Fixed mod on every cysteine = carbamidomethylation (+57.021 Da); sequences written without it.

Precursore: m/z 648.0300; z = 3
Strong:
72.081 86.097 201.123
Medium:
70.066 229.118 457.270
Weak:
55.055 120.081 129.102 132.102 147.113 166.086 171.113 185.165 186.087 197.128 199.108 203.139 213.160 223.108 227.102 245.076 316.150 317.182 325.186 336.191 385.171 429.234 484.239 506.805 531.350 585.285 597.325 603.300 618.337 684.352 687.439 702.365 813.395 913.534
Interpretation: DISSVESLVVPEGVTVAIK
Confidence: 0.90
Modified residues: none | Chemical formula: C86H148N20O30 | Calculated monoisotopic mass: 1941.0670 Da | Error: +0.6 ppm | Explained intensity: 83% | Bond coverage: 7 of 18 | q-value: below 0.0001 | Protein: Large subunit ribosomal protein L9e (CNAG_00034, J9VDR3) | Order taken from the database: D1-I2, S4-V9, P11-E12, G13-V14, T15-I18
Identified fragments: 72.081 (immonium V), 201.123 (a2), 86.097 (immonium L/I), 457.270 (y9^2), 229.118 (b2), 70.066 (immonium P), 213.160 (int LV), 913.534 (y9), 227.102 (int PE), 687.439 (y7), 484.239 (b5-18), 316.150 (b3), 147.113 (y1), 185.165 (int LV-28), 506.805 (y10^2), 385.171 (b4-18), 199.108 (int PE-28), 197.128 (int VP), 429.234 (int VESL), 171.113 (int VA), 813.395 (b8-18), 129.102 (y1-18), 531.350 (y5)

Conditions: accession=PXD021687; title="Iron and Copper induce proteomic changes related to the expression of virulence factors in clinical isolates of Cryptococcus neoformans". The sample derives from Cryptococcus neoformans VNI. The sample: strain: clinical isolate 2807 (VNI); material: cytoplasmic protein extract of yeast cells; medium: minimal medium. The digesting enzyme was trypsin. The instrument in this experiment was Q Exactive HF.